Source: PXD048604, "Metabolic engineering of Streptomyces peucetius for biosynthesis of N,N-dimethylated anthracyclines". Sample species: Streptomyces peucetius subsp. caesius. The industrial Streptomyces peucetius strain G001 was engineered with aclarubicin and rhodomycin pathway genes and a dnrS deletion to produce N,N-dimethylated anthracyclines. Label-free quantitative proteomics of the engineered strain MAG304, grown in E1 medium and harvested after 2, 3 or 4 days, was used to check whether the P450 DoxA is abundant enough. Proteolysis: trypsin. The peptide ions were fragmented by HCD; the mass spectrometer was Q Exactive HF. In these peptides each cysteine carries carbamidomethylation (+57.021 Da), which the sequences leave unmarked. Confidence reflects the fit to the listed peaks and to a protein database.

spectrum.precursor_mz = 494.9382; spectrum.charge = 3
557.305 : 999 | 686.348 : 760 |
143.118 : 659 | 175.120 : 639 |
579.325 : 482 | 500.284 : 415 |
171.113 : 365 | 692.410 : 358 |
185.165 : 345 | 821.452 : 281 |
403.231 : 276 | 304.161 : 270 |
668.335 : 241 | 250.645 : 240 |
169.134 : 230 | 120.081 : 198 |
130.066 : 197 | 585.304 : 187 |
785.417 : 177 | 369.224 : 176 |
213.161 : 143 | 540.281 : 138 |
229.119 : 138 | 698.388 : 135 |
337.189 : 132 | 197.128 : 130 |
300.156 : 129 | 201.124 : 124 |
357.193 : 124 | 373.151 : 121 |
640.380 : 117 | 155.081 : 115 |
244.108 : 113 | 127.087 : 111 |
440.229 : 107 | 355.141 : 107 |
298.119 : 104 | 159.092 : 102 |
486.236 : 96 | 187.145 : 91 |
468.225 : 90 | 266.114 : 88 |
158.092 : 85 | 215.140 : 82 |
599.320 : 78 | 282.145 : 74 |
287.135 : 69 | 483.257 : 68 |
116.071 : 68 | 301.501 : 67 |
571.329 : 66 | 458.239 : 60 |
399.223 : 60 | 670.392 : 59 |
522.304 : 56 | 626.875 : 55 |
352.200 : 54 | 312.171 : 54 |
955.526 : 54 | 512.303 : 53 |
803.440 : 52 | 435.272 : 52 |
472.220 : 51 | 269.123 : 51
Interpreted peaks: 175.120 = y1, 304.161 = y2, 403.231 = y3, 500.284 = y4, 250.645 = y4 2+, 557.305 = y5, 686.348 = y6, 785.417 = y7, 955.526 = y9, 213.161 = b2, 585.304 = b5, 698.388 = b6, 158.092 = y1-NH3, 287.135 = y2-NH3, 483.257 = y4-NH3, 540.281 = y5-NH3, 668.335 = y6-H2O, 185.165 = a2, 670.392 = a6, 127.087 = int. GP-CO, 143.118 = int. GL-CO, 155.081 = int. GP, 169.134 = int. PV-CO, 171.113 = int. GL, 197.128 = int. PV, 201.124 = int. VE-CO, 229.119 = int. VE, 244.108 = int. WG, 355.141 = int. EWG-H2O, 357.193 = int. WGL, 373.151 = int. EWG, 399.223 = int. GLVE, 472.220 = int. VEWG, 486.236 = int. EWGL, 159.092 = immonium W
Top hit: LVEWGLVEGPVER
Assignment confidence: near certain, 99%
Mods: none | Chemical formula: C68H107N17O20 | Calculated mass: 1481.7878 Da | Mass error: +3.3 ppm | Cleavages seen: 10 of 12 | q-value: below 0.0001 | Protein match: Xaa-Pro aminopeptidase (OGH68_18235, A0ABY6IHQ5) | Position in protein: 366-378 | Precursor neutral mass: 1481.793 Da | Residues the ladder does not order: L1-V2, E3-W4